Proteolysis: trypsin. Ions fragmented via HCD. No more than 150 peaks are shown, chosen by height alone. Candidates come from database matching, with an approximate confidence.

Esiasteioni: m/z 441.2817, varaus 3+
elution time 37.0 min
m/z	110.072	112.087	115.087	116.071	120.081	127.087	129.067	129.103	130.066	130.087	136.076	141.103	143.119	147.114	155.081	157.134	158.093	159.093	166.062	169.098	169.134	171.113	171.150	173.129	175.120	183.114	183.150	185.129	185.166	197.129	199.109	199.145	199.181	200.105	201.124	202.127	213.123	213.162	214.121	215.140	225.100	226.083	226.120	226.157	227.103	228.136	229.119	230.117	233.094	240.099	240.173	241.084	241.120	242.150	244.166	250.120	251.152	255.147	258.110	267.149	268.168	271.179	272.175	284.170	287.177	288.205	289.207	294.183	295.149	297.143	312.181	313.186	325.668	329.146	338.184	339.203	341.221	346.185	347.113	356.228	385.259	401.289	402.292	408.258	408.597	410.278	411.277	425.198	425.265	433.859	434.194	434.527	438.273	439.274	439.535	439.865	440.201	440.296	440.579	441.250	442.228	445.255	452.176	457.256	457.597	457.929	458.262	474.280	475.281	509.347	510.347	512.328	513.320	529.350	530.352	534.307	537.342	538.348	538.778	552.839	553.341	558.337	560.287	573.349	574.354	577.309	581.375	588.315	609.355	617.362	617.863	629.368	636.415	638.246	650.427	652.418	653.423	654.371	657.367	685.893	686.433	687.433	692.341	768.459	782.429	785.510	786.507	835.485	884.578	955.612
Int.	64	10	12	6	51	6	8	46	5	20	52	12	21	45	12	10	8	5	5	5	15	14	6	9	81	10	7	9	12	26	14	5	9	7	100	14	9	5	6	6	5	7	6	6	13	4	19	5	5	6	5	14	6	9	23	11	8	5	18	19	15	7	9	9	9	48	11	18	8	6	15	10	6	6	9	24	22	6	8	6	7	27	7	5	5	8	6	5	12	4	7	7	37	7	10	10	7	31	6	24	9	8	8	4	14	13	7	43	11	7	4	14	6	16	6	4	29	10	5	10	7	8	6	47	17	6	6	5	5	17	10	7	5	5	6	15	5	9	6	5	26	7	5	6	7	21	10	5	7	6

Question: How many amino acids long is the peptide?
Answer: The peptide is 13 residues long.

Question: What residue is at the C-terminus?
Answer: K, that is, lysine.

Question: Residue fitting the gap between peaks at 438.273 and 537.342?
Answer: The peaks are 99.069 apart, matching valine (V) with residue mass 99.068.

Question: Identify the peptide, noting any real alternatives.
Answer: VPGLAVVIVGNRK
ID confidence: almost certain
Other contenders: none

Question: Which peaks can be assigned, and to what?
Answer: 147.114 -> y1, 474.280 -> y4, 573.349 -> y5, 287.177 -> y5^2, 686.433 -> y6, 785.510 -> y7, 884.578 -> y8, 955.612 -> y9, 408.258 -> y12^3, 197.129 -> b2, 438.273 -> b5, 537.342 -> b6, 636.415 -> b7, 129.103 -> y1-H2O, 130.087 -> y1-NH3, 457.256 -> y4-NH3, 169.134 -> a2, 226.157 -> a3, 410.278 -> a5, 509.347 -> a6, 242.150 -> int GLA, 268.168 -> int PGL, 339.203 -> int PGLA, 341.221 -> int GLAV, 112.087 -> imm R-NH3, 408.597 -> y12^3 M+1, 439.274 -> b5 M+1, 475.281 -> y4 M+1, 510.347 -> a6 M+1, 538.348 -> b6 M+1, 574.354 -> y5 M+1, 687.433 -> y6 M+1, 786.507 -> y7 M+1